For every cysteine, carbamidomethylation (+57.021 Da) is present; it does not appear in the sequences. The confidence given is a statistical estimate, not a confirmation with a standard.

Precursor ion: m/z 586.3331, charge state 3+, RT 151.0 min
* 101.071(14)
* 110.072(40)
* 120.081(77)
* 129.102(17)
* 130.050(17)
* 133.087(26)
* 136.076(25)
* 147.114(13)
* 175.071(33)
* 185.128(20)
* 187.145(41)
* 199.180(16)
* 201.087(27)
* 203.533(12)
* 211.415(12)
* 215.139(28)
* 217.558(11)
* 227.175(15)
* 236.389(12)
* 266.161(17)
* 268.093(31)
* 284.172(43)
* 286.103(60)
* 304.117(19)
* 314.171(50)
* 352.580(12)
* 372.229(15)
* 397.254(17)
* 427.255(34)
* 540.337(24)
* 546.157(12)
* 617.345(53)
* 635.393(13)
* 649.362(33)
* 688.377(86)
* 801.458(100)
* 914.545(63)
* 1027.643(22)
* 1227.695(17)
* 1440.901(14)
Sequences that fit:
1. DSTLLAELLIAYGIHK 99%
Modified residues: none
Chemical formula: C81H133N19O24
Theoretical neutral mass: 1755.9771 Da
Mass error: +0.2 ppm
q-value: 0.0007
Species: Saccharomyces cerevisiae
Annotation: 147.114 -> y1 | 284.172 -> y2 | 397.254 -> y3 | 617.345 -> y5 | 688.377 -> y6 | 801.458 -> y7 | 914.545 -> y8 | 1027.643 -> y9 | 1227.695 -> y11 | 304.117 -> b3 | 129.102 -> y1-H2O | 266.161 -> y2-H2O | 286.103 -> b3-H2O | 175.071 -> a2 | 185.128 -> int. LA | 187.145 -> int. TL-CO | 199.180 -> int. LL-CO | 201.087 -> int. AE | 215.139 -> int. TL | 227.175 -> int. LL | 314.171 -> int. LAE | 427.255 -> int. LLAE | 110.072 -> immonium H | 136.076 -> immonium Y

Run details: The origin of the sample is Saccharomyces cerevisiae. Mitochondria solubilised in digitonin for blue-native PAGE slices, or in Laemmli buffer for SDS-PAGE sections; in-gel tryptic digestion; nano-LC C18 reversed phase; Orbitrap Exploris 480, positive mode, data-dependent HCD MS/MS, label-free. Digestion of the proteins employed trypsin. Mass spectrometer used: Orbitrap Exploris 480.